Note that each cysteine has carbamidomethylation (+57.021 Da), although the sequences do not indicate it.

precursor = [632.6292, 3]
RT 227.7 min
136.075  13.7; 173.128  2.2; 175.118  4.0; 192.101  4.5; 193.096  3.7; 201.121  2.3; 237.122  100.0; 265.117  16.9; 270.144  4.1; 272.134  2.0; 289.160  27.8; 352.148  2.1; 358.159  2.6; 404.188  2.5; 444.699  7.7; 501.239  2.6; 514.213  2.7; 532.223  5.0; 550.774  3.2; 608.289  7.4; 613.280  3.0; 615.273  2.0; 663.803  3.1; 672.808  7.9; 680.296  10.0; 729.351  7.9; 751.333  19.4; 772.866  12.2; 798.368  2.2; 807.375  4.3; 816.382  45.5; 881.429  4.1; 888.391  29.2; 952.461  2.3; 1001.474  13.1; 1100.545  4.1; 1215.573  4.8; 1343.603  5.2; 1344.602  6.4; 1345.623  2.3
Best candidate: TYSSLEDVIHAFEDNR (very strong, 99%)
Chemical formula: C82H122N22O30 | Matched intensity: 90% | Order not fixed by the main ion series: T1-Y2, F12-E13
Peak assignments:
y1	175.118
y2	289.160
y3	404.188
y5	680.296
y6	751.333
y7	888.391
y7++	444.699
y8	1001.474
y8++	501.239
y9	1100.545
y9++	550.774
y10	1215.573
y10++	608.289
y11	1344.602
y11++	672.808
y12++	729.351
y13++	772.866
y14++	816.382
b2	265.117
b3	352.148
y2-NH3	272.134
y11-H2O++	663.803
y14-H2O++	807.375
a2	237.122
int(SL-CO)	173.128
int(SL)	201.121
int(LED)	358.159
imm Y	136.075

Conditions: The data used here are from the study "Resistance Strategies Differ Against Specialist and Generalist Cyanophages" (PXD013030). Proteins extracted in 2% SDC with sonication, reduced, alkylated and digested twice with trypsin, desalted on C18 tips; label-free reverse-phase nanoLC (180 min gradient) on a Q Exactive Plus, positive mode, top-10 HCD. Sample details: organism: Synechococcus; treatment: cyanophage infection. Digestion was done with trypsin. Fragmentation | HCD.